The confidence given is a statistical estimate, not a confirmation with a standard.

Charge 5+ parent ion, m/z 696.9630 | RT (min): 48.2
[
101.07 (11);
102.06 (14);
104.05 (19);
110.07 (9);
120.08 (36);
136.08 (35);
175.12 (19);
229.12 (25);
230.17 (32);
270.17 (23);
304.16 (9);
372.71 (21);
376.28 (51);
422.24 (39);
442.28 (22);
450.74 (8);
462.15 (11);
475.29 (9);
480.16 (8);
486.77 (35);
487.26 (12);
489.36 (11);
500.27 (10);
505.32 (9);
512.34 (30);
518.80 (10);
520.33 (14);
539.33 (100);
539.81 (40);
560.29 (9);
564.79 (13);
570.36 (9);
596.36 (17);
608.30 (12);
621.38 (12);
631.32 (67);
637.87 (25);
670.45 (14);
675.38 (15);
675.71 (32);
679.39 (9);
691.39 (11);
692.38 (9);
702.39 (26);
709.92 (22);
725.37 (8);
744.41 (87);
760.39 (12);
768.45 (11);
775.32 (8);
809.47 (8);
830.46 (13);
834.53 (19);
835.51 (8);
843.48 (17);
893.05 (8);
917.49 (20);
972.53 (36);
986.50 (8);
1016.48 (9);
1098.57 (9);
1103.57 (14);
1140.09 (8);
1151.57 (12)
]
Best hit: [TMT6plex]-SGDAAIVEMVPGK[TMT6plex]PMC[Carbamidomethyl]VESFSQYPPLGR
Certainty: almost certain
Next best: none close
Formula: C148[13C]8H248N36[15N]2O45S3; Theoretical neutral mass: 3479.7657 Da; Bond coverage: 14 of 27; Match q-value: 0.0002; Order taken from the database: S1-A4, P11-E18, S19-F20, P25-G27
Explained peaks: 101.07 -> immonium Q, 102.06 -> immonium E, 104.05 -> immonium M, 120.08 -> immonium F, 136.08 -> immonium Y, 175.12 -> y1+, 229.12 -> int. VE, 230.17 -> cleaved tag, 270.17 -> y5++, 442.28 -> y4+, 450.74 -> y8-NH3++, 512.34 -> int. PGK[TMT6plex], 539.33 -> y5+, 560.29 -> b4+, 631.32 -> b5+, 702.39 -> y6+, 744.41 -> b6+, 760.39 -> y18+++, 830.46 -> y7+, 843.48 -> b7+, 917.49 -> y8+, 972.53 -> b8+, 1103.57 -> b9+, 1140.09 -> y18++, 1151.57 -> y10+

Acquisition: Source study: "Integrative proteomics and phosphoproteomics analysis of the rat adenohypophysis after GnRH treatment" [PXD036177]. Species sampled: Rattus norvegicus. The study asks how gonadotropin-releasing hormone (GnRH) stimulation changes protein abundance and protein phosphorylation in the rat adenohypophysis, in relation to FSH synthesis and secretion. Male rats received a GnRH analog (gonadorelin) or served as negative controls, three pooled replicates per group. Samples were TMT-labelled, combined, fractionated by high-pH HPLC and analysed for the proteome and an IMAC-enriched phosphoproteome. Experimental condition: material: adenohypophysis; multiplexed conditions: negative control and GnRH (gonadorelin) treated. Proteins were digested with trypsin. Run on Q Exactive HF, fragmented with HCD.